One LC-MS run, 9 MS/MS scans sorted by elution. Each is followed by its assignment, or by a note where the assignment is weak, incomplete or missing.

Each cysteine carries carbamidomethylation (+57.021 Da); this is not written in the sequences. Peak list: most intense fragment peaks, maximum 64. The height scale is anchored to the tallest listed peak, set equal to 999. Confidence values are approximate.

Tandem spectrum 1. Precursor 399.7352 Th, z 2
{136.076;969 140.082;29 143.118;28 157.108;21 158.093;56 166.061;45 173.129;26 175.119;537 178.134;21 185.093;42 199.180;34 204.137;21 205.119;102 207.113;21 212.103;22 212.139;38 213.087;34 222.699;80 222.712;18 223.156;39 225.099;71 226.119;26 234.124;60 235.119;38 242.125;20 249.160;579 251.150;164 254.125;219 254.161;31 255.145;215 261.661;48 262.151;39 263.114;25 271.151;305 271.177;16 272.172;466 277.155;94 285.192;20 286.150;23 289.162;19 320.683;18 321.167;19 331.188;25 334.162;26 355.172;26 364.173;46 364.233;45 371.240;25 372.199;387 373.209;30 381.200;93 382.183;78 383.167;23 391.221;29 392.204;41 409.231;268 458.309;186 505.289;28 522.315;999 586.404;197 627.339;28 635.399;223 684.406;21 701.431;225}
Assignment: not identified
Precursor neutral mass: 797.456 Da

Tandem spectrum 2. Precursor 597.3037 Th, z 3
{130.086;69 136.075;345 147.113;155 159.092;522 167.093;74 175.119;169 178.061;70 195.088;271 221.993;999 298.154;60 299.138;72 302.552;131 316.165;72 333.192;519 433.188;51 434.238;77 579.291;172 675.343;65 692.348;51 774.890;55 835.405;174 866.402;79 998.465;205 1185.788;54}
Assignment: no confident match
Precursor neutral mass: 1788.889 Da

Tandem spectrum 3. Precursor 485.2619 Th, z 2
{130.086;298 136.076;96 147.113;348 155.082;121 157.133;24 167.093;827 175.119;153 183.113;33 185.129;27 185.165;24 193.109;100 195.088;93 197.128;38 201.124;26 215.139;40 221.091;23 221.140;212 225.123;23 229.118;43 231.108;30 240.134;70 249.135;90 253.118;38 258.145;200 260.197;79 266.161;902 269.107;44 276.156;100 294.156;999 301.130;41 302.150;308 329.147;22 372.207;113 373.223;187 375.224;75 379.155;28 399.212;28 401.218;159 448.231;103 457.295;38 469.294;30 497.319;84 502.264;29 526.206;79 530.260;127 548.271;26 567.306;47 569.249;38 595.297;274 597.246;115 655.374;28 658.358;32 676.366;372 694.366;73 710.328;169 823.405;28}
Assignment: HMQEALLK (80%)
Precursor neutral mass: 968.509 Da
Ions assigned: 130.09 is y1-NH3 | 147.11 is y1 | 260.20 is y2 | 269.11 is b2 | 379.16 is b3-H2O | 526.21 is b4 | 569.25 is a5 | 597.25 is b5 | 710.33 is b6

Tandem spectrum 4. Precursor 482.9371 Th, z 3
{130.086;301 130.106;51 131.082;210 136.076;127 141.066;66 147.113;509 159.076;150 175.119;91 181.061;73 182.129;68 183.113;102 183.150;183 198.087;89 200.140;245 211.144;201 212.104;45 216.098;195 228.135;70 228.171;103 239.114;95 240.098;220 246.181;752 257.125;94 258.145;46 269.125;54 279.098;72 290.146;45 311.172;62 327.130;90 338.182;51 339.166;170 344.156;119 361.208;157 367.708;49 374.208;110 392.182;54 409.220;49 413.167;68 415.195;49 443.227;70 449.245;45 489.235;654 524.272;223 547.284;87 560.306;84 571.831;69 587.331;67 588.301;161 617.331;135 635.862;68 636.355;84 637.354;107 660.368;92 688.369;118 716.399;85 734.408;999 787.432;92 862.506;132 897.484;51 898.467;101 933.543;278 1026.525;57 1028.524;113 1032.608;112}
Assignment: no reliable match
Precursor neutral mass: 1445.789 Da

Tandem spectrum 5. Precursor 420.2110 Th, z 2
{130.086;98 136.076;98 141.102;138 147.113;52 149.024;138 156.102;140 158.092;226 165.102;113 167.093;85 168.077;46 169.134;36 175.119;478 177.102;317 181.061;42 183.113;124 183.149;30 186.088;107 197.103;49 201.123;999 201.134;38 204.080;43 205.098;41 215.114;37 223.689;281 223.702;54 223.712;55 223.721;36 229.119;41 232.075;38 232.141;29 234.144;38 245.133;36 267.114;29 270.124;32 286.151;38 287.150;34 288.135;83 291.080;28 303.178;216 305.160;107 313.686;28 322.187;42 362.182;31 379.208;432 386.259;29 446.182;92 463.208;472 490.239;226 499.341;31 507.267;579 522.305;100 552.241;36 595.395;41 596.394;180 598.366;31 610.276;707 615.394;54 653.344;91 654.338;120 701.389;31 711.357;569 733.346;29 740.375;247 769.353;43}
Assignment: GAGFQGFR (98%)
Error: -1.4 ppm
Matched intensity: 33%
Backbone bonds with an ion: 6 of 7
Precursor neutral mass: 838.407 Da
Ions assigned: 158.09 is a3 | 168.08 is b3-H2O | 175.12 is y1 | 186.09 is b3 | 305.16 is y2-NH3 | 322.19 is y2 | 362.18 is y3-NH3 | 379.21 is y3 | 490.24 is y4-NH3 | 507.27 is y4 | 654.34 is y5 | 711.36 is y6

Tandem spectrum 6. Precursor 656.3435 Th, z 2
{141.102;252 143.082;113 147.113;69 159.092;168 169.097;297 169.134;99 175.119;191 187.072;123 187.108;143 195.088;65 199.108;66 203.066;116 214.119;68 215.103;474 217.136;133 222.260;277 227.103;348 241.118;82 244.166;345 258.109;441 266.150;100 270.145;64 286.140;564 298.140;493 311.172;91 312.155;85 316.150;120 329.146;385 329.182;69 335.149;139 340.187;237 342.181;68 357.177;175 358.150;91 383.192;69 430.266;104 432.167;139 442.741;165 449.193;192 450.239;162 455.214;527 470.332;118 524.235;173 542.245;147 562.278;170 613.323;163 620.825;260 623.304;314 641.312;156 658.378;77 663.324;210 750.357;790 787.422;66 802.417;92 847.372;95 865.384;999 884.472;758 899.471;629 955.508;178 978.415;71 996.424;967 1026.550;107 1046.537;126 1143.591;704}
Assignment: APPFPGQNSLQR (90%)
Error: -0.5 ppm
Matched intensity: 18%
Backbone bonds with an ion: 6 of 11
Precursor neutral mass: 1310.672 Da
Ions assigned: 141.10 is a2 | 169.10 is b2 | 175.12 is y1 | 266.15 is b3 | 450.24 is y8++ | 620.83 is y11++ | 802.42 is y7 | 899.47 is y8 | 1046.54 is y9 | 1143.59 is y10
Probable second peptide in the scan: DSIMDSTINCR (2+), giving 203.07 is b2 | 316.15 is b3 | 335.15 is y2 | 449.19 is y3 | 562.28 is y4 | 663.32 is y5 | 750.36 is y6 | 865.38 is y7 | 996.42 is y8

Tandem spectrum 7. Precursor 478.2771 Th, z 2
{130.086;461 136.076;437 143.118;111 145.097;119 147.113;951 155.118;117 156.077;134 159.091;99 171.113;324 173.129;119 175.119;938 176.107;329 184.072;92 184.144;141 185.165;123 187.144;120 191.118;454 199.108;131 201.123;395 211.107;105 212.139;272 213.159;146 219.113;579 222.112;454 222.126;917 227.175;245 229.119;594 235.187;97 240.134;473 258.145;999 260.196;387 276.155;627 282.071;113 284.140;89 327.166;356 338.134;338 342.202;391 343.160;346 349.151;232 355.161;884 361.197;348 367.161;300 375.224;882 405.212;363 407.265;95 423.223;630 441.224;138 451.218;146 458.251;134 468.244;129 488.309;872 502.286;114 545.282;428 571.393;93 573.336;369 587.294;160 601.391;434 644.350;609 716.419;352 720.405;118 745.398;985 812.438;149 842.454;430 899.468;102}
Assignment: (pyro)-QKEVLDLK (70%)
Precursor neutral mass: 954.540 Da
Ions assigned: 130.09 is y1-NH3 | 147.11 is y1 | 212.14 is a2 | 222.13 is b2-H2O | 240.13 is b2 | 260.20 is y2 | 342.20 is internal EVL | 375.22 is y3 | 451.22 is b4-NH3 | 468.24 is b4 | 488.31 is y4 | 716.42 is y6
Probable second peptide in the scan: LPTVSPWR (2+), giving 175.12 is y1 | 361.20 is y2 | 458.25 is y3 | 545.28 is y4 | 644.35 is y5 | 745.40 is y6 | 842.45 is y7

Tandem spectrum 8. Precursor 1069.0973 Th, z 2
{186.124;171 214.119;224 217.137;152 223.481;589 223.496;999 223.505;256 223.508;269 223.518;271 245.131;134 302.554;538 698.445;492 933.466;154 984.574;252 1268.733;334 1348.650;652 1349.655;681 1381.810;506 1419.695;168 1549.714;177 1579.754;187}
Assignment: NVGVSAEVIGQVTANPLIEVK (90%)
Error: +0.5 ppm
Matched intensity: 27%
Backbone bonds with an ion: 5 of 20
Precursor neutral mass: 2136.180 Da
Ions assigned: 186.12 is a2 | 214.12 is b2 | 698.45 is y6 | 984.57 is y9 | 1268.73 is y12 | 1381.81 is y13

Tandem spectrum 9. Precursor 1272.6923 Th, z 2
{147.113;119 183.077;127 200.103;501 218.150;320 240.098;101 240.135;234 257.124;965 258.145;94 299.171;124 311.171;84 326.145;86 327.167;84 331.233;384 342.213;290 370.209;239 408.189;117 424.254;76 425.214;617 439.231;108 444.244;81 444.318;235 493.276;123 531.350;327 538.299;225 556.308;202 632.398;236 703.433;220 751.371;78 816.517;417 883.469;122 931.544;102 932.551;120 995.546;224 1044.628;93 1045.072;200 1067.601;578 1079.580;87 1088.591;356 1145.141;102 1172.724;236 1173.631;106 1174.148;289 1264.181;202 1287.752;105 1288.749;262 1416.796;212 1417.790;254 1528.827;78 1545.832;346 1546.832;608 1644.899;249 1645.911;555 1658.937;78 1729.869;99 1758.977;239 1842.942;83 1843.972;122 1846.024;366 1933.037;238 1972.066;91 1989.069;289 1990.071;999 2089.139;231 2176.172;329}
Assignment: unknown
Precursor neutral mass: 2543.370 Da

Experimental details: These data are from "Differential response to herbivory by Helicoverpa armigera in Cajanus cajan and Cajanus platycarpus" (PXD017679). Sample origin: Cajanus cajan. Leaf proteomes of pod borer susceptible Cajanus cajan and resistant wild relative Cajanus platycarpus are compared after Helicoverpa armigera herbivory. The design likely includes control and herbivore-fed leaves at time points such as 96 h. Leaf protein extraction, FASP digestion with trypsin, C18 stage-tip cleanup, LC-MS/MS on Q Exactive HF. Proteins were digested with trypsin. Acquisition instrument: Q Exactive HF.